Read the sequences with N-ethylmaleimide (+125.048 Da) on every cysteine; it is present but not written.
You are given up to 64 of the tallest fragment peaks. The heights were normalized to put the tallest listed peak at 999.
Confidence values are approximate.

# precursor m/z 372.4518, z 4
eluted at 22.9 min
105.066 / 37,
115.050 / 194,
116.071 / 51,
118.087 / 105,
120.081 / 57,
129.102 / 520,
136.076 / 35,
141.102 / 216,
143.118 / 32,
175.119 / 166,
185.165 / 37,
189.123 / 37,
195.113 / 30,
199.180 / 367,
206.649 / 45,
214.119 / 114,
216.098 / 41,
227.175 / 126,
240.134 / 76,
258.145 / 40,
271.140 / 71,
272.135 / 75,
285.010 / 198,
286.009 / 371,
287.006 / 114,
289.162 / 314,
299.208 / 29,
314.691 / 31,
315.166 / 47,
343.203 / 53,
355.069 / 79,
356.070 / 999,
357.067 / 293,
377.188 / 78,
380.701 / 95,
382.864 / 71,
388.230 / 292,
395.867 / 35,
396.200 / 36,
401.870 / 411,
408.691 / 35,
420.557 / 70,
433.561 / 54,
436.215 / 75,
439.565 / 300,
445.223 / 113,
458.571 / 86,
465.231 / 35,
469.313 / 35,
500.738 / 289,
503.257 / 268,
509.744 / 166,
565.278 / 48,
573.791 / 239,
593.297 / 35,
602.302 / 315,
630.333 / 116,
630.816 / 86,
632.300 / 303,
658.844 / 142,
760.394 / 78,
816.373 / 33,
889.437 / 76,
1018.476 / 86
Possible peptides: {"ILK[GG]EEKEDVNR": 0.99}
Mass error: -0.4 ppm | Intensity explained: 34% | Taxon: Caenorhabditis elegans | Neutral mass: 1485.778 Da | Stretches of unproven order: none
Interpreted peaks:
ion	m/z
a2	199.18
y2	289.16
y5	632.30
y3	388.23
y8-H2O++	500.74
y4	503.26
y1	175.12
y8++	509.74
b2	227.18
y7++	445.22
y6++	380.70
y9++	630.82
y10+++	458.57
y8	1018.48
y6	760.39
y7	889.44
y7-H2O++	436.22
y2-NH3	272.14
b3	469.31

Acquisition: The sample is from Caenorhabditis elegans. Study of how proteasome loss changes ubiquitinated peptides in young adult Caenorhabditis elegans. Day-5 adult worms were fed control vector RNAi or rpn-6 RNAi, and diGly-modified peptides were enriched and quantified label-free. Protease used: trypsin. Spectra from Q Exactive HF, fragmentation method HCD.